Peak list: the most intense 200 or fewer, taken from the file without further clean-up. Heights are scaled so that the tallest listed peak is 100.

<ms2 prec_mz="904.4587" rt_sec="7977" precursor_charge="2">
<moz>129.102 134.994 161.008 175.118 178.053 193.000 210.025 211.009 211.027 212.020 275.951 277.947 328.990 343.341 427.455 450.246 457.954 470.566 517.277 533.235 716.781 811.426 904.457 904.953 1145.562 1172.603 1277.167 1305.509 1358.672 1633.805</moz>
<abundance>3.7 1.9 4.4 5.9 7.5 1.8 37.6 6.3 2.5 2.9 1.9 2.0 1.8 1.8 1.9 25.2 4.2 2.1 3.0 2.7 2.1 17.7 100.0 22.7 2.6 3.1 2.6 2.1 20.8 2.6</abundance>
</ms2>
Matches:
  ADFAQIERQIADFGAR, probability 0.90
Backbone bonds with an ion: 6 of 15 | Precursor neutral mass: 1806.903 Da | Residues the ladder does not order: A1-D2, F3-Q5, I6-E7, R8-I10, A11-D12, F13-A15
Peak assignments: 175.12 y1, 450.25 y4, 517.28 y9++, 533.24 b5, 811.43 y14++, 904.46 prec++, 904.95 prec++ isotope, 1145.56 y10-NH3, 1172.60 b10, 1358.67 b12, 1633.81 b15

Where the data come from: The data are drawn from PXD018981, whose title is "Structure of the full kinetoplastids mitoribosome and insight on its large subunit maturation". The study's record names Leishmania tarentolae and Trypanosoma cruzi cruzi. Digestion enzyme: trypsin. Which instrument? Q Exactive.